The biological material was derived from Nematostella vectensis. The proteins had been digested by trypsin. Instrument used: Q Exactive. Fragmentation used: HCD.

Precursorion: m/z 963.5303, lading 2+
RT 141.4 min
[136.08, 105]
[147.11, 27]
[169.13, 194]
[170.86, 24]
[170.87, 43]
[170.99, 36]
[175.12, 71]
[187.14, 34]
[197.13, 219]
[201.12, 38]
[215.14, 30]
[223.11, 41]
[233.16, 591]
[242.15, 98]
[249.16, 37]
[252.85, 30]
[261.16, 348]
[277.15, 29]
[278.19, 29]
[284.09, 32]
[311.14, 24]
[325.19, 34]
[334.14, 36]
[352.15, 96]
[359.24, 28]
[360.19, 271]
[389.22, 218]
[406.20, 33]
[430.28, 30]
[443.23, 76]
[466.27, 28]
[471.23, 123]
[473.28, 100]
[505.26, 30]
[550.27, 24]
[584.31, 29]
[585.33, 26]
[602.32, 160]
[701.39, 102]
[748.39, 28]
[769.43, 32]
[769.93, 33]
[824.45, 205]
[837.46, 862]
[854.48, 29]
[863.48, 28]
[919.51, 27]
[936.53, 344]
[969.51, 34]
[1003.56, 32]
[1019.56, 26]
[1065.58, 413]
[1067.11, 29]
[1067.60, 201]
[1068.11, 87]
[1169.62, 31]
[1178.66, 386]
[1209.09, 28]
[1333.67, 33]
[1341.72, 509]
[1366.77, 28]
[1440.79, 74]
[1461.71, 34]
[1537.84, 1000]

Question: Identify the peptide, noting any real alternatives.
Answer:
1. FLQPVYLEVPYFAALR (confidence 99%)

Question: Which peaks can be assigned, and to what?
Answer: 136.08 is imm. Y, 169.13 is PV-CO internal, 175.12 is y1, 197.13 is PV internal, 233.16 is a2, 242.15 is LQ internal, 249.16 is YL-CO internal, 261.16 is b2, 277.15 is YL internal, 311.14 is YF internal, 325.19 is QPV internal, 359.24 is y3, 360.19 is PVY internal, 389.22 is b3, 406.20 is YLE internal, 430.28 is y4, 473.28 is PVYL internal, 505.26 is VYLE internal, 585.33 is b5, 602.32 is PVYLE internal, 701.39 is PVYLEV internal, 769.43 is y13 2+, 769.93 is y13 2+ M+1, 824.45 is y14-H2O 2+, 837.46 is y7, 919.51 is y8-NH3, 936.53 is y8, 1065.58 is y9, 1169.62 is b10-NH3, 1178.66 is y10, 1341.72 is y11, 1440.79 is y12, 1537.84 is y13

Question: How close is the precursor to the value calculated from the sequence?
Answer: The calculated m/z is 963.5298, so the error is +0.5 ppm.